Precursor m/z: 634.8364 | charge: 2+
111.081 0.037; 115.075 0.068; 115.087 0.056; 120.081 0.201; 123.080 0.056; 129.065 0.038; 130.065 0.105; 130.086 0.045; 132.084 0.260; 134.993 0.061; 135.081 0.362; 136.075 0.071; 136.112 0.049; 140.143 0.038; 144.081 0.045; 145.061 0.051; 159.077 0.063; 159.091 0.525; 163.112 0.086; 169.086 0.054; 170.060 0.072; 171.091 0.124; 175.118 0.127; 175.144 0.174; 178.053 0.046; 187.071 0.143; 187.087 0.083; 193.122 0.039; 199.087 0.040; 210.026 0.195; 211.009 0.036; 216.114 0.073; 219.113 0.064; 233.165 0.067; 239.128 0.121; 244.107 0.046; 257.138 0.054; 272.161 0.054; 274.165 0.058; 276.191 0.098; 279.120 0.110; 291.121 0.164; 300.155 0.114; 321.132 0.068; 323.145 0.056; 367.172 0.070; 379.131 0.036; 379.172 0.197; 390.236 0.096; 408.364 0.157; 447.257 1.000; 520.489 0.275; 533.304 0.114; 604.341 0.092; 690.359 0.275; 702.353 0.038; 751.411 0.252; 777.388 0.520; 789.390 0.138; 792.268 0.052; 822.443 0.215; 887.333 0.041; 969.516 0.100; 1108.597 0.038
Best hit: GEIFAFAATSVR
Estimated probability: 0.99
Modifications: none
Elemental formula: C58H89N15O17
Calculated mass: 1267.6561 Da
Precursor error: +1.7 ppm
Explained intensity: 20%
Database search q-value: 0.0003
Source protein: CheW protein (Synpcc7942_1016, Q31PH3)
Taxon: Synechococcus elongatus
Fragment ions: 120.081 = imm. F, 159.077 = a_2, 175.118 = y_1, 187.071 = b_2, 272.161 = a_3, 300.155 = b_3, 533.304 = y_5, 604.341 = y_6, 751.411 = y_7, 789.390 = b_8-H2O, 822.443 = y_8, 969.516 = y_9

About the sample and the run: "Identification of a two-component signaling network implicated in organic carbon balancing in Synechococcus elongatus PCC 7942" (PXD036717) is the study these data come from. This sample is of Synechococcus elongatus PCC 7942 = FACHB-805 origin. The study looks for two-component signaling proteins in Synechococcus elongatus PCC 7942 that may sense sugar or energy status, using a strain engineered to export sucrose (CscB-SPS). Proximity labeling with APEX2 fused to RpaA, CikB, ManS or NblS mapped the protein interactors of each factor against the parent strain without the fusion. The runs here are combined search outputs for each bait-versus-control comparison. Recorded for this sample: strain: PCC 7942; material: cells; genotype: sucrose export strain (CscB-SPS); extract: streptavidin-enriched biotinylated proteins; comparison: RpaA-APEX2 bait versus parent strain without fusion. Digestion enzyme: trypsin. Recorded on Q Exactive. Note that fragments of known charge are reported as if singly charged.